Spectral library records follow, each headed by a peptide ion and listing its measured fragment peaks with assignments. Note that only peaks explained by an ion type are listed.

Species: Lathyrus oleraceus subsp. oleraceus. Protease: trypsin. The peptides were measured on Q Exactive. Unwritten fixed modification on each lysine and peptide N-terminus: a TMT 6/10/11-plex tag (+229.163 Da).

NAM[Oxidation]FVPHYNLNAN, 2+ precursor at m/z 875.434
- 744.424, 100 [b5-CH4SO]
- 645.355, 80 [b4-CH4SO]
- 808.422, 66 [b5]
- 709.354, 65 [b4]
- 562.286, 47 [b3]
- 498.287, 38 [b3-CH4SO]
- 978.540, 34 [b7-CH4SO]
- 415.250, 27 [b2]
- 780.427, 21 [a5]
- 681.359, 19 [a4]
- 110.072, 18 [immonium H]
- 344.213, 17 [b1]
- 1255.645, 17 [b9-CH4SO]
- 1042.533, 15 [b7]
- 120.081, 15 [immonium F]
- 230.170, 14 [whole tag]
- 136.075, 11 [immonium Y]
- 316.218, 11 [a1]
- 512.225, 10 [int. PHYN]
- 1014.540, 10 [a7]
- 387.255, 9 [a2]
- 398.182, 9 [int. PHY]
- 415.173, 7 [int. HYN]
- 1141.599, 7 [b8-CH4SO]
- 625.309, 6 [int. PHYNL]
- 841.476, 6 [b6-CH4SO]
Confidence in the match: 99%

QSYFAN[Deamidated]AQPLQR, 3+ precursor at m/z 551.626
- 513.315, 100 [y4]
- 608.324, 78 [b3]
- 120.081, 77 [immonium F]
- 445.261, 68 [b2]
- 580.329, 43 [a3]
- 755.393, 39 [b4]
- 358.228, 34 [b1]
- 941.457, 32 [b6]
- 136.076, 28 [immonium Y]
- 175.119, 27 [y1]
- 230.170, 24 [whole tag]
- 712.410, 21 [y6]
- 496.288, 19 [y4-NH3]
- 427.250, 17 [b2-H2O]
- 727.398, 17 [a4]
- 416.261, 16 [y3]
- 183.149, 15 [int. PL-CO]
- 286.151, 15 [y2-NH3]
- 827.437, 15 [y7]
- 590.313, 12 [b3-H2O]
- 624.346, 12 [y5-NH3]
- 303.178, 11 [y2]
- 330.234, 11 [a1]
- 339.203, 11 [int. QPL]
- 187.071, 10 [int. AN[Deamidated]]
- 159.076, 9 [int. AN[Deamidated]-CO]
- 641.374, 9 [y5]
- 211.144, 8 [int. PL]
- 898.475, 6 [y8]
Confidence in the match: 99%